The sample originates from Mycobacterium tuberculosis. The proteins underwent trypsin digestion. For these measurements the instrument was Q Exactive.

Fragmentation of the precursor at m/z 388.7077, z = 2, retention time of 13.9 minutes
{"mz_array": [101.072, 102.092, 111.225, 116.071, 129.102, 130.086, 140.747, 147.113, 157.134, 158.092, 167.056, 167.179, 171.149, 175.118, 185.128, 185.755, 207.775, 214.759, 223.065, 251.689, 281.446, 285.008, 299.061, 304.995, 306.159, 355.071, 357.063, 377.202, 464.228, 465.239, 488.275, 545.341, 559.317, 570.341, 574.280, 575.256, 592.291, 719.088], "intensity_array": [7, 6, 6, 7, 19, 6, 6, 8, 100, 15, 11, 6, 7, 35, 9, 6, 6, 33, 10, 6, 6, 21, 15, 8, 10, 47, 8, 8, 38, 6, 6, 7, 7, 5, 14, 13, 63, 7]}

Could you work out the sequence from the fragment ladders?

Neutral mass 775.401 Da (precursor m/z 388.7077, 2+).

The y ions, taken from the C-terminus, build up from water plus a proton (19.018):
y1 175.118: +156.100 = R
y2 306.159: +131.041 = M
y3 377.202: +71.043 = A
y4 464.228: +87.026 = S
y5 592.291: +128.063 = Q
From: last y ion; to: whole peptide (MH+); difference: 184.12 = perhaps A + L/I (order unknown)

The steps fix [184.12]QSAMR, where a mass stands for residues that they leave open.

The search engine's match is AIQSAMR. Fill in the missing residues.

184.12 Da is AI, whose residues add up to 184.121.
The peptide's calculated mass is 775.401 Da.

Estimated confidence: confident, 99%
Fragment matches:
a2 157.134
y5 592.291
y4 464.228
y1 175.118
y1-NH3 158.092
y5-H2O 574.280
y5-NH3 575.256
y2 306.159
b2 185.128
y3 377.202
imm(Q) 101.072